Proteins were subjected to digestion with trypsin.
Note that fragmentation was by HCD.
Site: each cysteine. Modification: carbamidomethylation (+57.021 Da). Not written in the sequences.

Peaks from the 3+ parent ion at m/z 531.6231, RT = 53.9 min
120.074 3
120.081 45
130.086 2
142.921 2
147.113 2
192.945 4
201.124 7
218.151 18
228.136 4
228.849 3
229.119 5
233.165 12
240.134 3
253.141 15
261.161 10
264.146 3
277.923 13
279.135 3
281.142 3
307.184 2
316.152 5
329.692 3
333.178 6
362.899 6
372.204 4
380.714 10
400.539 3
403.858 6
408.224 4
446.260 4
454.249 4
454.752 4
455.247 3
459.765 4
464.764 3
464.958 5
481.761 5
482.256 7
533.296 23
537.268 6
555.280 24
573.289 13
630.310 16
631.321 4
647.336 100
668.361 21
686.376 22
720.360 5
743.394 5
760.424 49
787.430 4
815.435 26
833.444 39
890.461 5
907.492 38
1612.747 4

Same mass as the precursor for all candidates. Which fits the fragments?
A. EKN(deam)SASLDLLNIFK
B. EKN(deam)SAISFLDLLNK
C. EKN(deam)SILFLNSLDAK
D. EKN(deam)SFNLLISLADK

C (EKN(deam)SILFLNSLDAK). Compare the matched b and y ions: 3 for A, 3 for B, 14 for C and 5 for D.

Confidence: firm, 99%
Peak labels: immonium F = 120.08, y1-NH3 = 130.09, y1 = 147.11, y2-NH3 = 201.12, y2 = 218.15, LN internal = 228.14, LD internal = 229.12, LF-CO internal = 233.17, b2-H2O = 240.13, LF internal = 261.16, y3-NH3 = 316.15, y3 = 333.18, y7-NH3^2 = 372.20, y7^2 = 380.71, b7-H2O^2 = 408.22, y4 = 446.26, y8^2 = 454.25, b8-H2O^2 = 464.76, y5 = 533.30, b5-H2O = 555.28, b5 = 573.29, y6-NH3 = 630.31, y6 = 647.34, y12^2 = 668.36, b6 = 686.38, y7-NH3 = 743.39, y7 = 760.42, b7-H2O = 815.44, b7 = 833.44, y8-NH3 = 890.46, y8 = 907.49